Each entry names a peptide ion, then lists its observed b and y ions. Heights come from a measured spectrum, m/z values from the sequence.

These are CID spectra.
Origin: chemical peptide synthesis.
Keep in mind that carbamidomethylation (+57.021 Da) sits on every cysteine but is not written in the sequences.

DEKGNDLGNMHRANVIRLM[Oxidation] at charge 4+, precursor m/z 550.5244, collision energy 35
```
514.278  1.00 (y13 3+)
518.236  0.82 (b14 3+)
714.372  0.53 (y12 2+)
659.263  0.32 (b6)
563.319  0.26 (y9 2+)
476.583  0.22 (y12 3+)
652.340  0.22 (y17 3+)
628.839  0.17 (y10 2+)
685.861  0.17 (y11 2+)
494.790  0.11 (y8 2+)
609.642  0.11 (y16 3+)
457.576  0.10 (y11 3+)
647.391  0.06 (y5)
678.681  0.06 (b18 3+)
373.172  0.05 (b3)
375.882  0.05 (y9 3+)
419.562  0.05 (y10 3+)
537.730  0.05 (b10 2+)
640.987  0.05 (b17 3+)
684.310  0.04 (b12 2+)
415.188  0.03 (b8 2+)
435.238  0.03 (y3)
472.209  0.03 (b9 2+)
480.221  0.03 (b13 3+)
588.953  0.03 (b16 3+)
719.828  0.03 (b13 2+)
770.914  0.03 (y13 2+)
772.347  0.03 (b7)
245.077  0.02 (b2)
330.135  0.02 (b6 2+)
590.635  0.02 (y15 3+)
606.259  0.02 (b11 2+)
695.354  0.02 (y18 3+)
761.434  0.02 (y6)
776.850  0.02 (b14 2+)
829.369  0.02 (b8)
943.412  0.02 (b9)
416.739  0.01 (y7 2+)
456.542  0.01 (b12 3+)
828.427  0.01 (y14 2+)
```

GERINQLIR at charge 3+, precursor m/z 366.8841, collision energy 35
```
288.203  1.00 (y2)
401.287  0.70 (y3)
349.683  0.61 (b6 2+)
406.225  0.40 (b7 2+)
456.257  0.27 (b4)
529.346  0.18 (y4)
285.653  0.13 (b5 2+)
175.119  0.09 (y1)
570.299  0.09 (b5)
322.198  0.08 (y5 2+)
187.071  0.07 (b2)
698.358  0.07 (b6)
265.176  0.06 (y4 2+)
201.147  0.05 (y3 2+)
343.172  0.05 (b3)
228.632  0.02 (b4 2+)
462.767  0.02 (b8 2+)
643.389  0.02 (y5)
378.740  0.01 (y6 2+)
```

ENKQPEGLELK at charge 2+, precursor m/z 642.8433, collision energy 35
```
785.440  1.00 (y7)
578.322  0.25 (y10 2+)
500.246  0.22 (b4)
913.499  0.20 (y8)
896.447  0.19 (b8)
521.301  0.18 (y9 2+)
559.345  0.11 (y5)
260.197  0.10 (y2)
1025.490  0.08 (b9)
389.239  0.05 (y3)
1155.637  0.05 (y10)
372.188  0.04 (b3)
1138.574  0.04 (b10)
448.727  0.03 (b8 2+)
502.324  0.03 (y4)
569.791  0.03 (b10 2+)
244.093  0.02 (b2)
513.249  0.02 (b9 2+)
688.388  0.02 (y6)
726.342  0.02 (b6)
1041.594  0.02 (y9)
783.363  0.01 (b7)
```

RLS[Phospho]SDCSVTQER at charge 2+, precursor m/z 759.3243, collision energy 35
```
879.399  1.00 (y7)
541.233  0.66 (y9 2+)
719.368  0.66 (y6)
639.250  0.49 (b5)
1081.458  0.45 (y9)
533.268  0.35 (y4)
1248.456  0.23 (y10)
270.192  0.18 (b2)
994.426  0.14 (y8)
432.220  0.08 (y3)
632.336  0.08 (y5)
985.381  0.07 (b8)
799.280  0.06 (b6)
1343.530  0.05 (b11)
524.223  0.04 (b4)
1214.487  0.03 (b10)
304.162  0.02 (y2)
672.268  0.02 (b11 2+)
443.660  0.01 (b7 2+)
543.718  0.01 (b9 2+)
886.312  0.01 (b7)
```

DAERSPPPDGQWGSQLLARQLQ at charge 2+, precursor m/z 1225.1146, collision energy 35
```
1484.797  1.00 (y13)
965.432  0.93 (b9)
1167.601  0.52 (y21 2+)
850.405  0.17 (b8)
1152.080  0.08 (b21 2+)
1067.561  0.07 (y19 2+)
1890.982  0.07 (y17)
559.247  0.06 (b5)
945.995  0.05 (y17 2+)
472.215  0.04 (b4)
650.362  0.03 (y11 2+)
1095.538  0.03 (b20 2+)
897.468  0.02 (y16 2+)
1031.509  0.02 (b19 2+)
1113.637  0.02 (y10)
1150.512  0.02 (b11)
1299.717  0.02 (y11)
1056.616  0.01 (y9)
1132.083  0.01 (y20 2+)
1978.014  0.01 (y18)
```

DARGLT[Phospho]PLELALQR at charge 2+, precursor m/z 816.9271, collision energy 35
```
939.562  1.00 (y8)
759.414  0.60 (y13 2+)
723.895  0.12 (y12 2+)
600.383  0.11 (y5)
729.425  0.06 (y6)
513.278  0.05 (b5)
1033.471  0.05 (b9)
694.292  0.04 (b6)
343.172  0.03 (b3)
416.262  0.03 (y3)
487.299  0.03 (y4)
904.429  0.03 (b8)
1290.682  0.03 (y11)
665.842  0.02 (b12 2+)
1120.576  0.02 (y9)
1146.555  0.02 (b10)
1217.593  0.02 (b11)
1458.735  0.02 (b13)
303.178  0.01 (y2)
400.194  0.01 (b4)
452.718  0.01 (b8 2+)
617.334  0.01 (y10 2+)
1330.677  0.01 (b12)
```